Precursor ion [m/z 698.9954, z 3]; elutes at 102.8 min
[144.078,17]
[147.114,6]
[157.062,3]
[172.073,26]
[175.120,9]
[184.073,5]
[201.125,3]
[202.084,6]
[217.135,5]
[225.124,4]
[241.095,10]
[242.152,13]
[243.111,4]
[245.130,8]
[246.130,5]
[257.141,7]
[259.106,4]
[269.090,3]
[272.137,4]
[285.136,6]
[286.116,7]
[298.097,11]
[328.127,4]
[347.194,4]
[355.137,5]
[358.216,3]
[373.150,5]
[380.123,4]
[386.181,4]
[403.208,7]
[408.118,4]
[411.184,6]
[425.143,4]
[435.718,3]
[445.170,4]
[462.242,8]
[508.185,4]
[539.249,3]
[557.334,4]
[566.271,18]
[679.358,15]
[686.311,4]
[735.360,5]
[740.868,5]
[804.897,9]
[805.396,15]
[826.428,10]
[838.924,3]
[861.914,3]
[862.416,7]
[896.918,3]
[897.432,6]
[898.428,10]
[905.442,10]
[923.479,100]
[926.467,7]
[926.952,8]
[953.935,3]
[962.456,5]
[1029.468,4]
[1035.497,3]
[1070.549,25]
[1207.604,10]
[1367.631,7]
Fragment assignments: y1 +R (175.120), y3 +NN (403.208), y4 +Y (566.271), y5 +L (679.358), y6 +F (826.428), y7 +P (923.479), y7++ (462.242), y8 +F (1070.549), y9 +H (1207.604), y10 +C(cam) (1367.631), y11++ +L (740.868), y13++ +GA (804.897), y14++ +N (861.914), y15++ +S (905.442), y16++ +N (962.456), b2 +(cam)-GG (172.073), b3 +N (286.116), b4 +S (373.150), y2-NH3 (272.137), y3-NH3 (386.181), y15-NH3++ (896.918), y16-NH3++ (953.935), b3-NH3 (269.090), b4-H2O (355.137), a2 (144.078), int. NS-H2O (184.073), int. NS (202.084), int. FP-CO (217.135), int. GNS-H2O (241.095), int. GAL (242.152), int. NGA (243.111), int. FP (245.130), int. HF-CO (257.141), int. GNS (259.106), int. HF (285.136), int. C(cam)H (298.097), int. PFL (358.216), int. LC(cam)H (411.184), int. C(cam)HF (445.170), y13++ 13C (805.396)
Proposed sequence: (cam)-GGNSNGALC(cam)HFPFLYNNR
Confidence in the match: medium, 70%
Other candidates: other (very low, 30%)

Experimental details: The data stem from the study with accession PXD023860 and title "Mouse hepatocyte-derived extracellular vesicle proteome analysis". The sample originates from Mus musculus. Experimental condition: strain: AML12; material: extracellular vesicles from hepatocyte conditioned medium; genotype: wild type; medium: serum-free medium; time: 48 h conditioning; extract: ultracentrifugation EV pellet. Cleaved with trypsin. MS used: Q Exactive.